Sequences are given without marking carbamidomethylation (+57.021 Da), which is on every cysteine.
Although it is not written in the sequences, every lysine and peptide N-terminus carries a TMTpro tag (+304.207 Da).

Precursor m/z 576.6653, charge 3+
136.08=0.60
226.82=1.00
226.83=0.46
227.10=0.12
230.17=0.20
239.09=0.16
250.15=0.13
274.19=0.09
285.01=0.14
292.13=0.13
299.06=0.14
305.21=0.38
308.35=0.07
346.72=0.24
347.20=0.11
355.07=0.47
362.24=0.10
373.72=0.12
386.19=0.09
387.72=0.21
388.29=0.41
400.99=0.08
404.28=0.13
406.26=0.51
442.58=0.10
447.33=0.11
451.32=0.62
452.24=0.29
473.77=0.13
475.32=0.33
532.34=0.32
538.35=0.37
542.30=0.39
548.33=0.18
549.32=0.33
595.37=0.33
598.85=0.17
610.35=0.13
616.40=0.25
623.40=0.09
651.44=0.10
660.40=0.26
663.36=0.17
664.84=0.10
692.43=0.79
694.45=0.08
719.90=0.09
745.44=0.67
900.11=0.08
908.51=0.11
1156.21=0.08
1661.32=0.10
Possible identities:
1) TPLEYQPGSK (99%)
Calculated mass: 1726.9751 Da
Precursor mass error: -0.6 ppm
Intensity explained: 40%
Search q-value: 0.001
Precursor neutral mass: 1726.974 Da
Residues the ladder does not order: P2-L3
Ion assignments:
451.32 → y1
538.35 → y2
595.37 → y3
692.43 → y4
346.72 → y4++
406.26 → b1
616.40 → b3
745.44 → b4
908.51 → b5
475.32 → a2
136.08 → Y immonium
305.21 → tag ion

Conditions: Proteolysis: trypsin. Instrument of acquisition: Orbitrap Fusion Lumos.